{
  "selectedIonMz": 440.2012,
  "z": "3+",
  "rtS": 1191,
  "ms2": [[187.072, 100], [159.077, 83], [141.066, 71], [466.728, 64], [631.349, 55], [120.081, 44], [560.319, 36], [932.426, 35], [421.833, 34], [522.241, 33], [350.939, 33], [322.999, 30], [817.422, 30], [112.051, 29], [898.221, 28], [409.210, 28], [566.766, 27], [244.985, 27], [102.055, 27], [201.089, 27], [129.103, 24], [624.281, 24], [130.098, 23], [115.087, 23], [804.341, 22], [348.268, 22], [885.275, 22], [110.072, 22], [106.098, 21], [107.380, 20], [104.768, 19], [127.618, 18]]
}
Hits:
1. WWDRFM[Oxidation]SFK: 0.55
Matched peaks: imm. F at 120.081, y8^2 at 566.766, y1-18 at 129.103

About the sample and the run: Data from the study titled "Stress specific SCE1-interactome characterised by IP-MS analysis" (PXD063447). The sample comes from Arabidopsis thaliana. Sample details: material: root culture anti-GFP immunoprecipitate; genotype: pMDS1-SHR (GFP negative control line). Digestion was done with trypsin. Acquired on Q Exactive.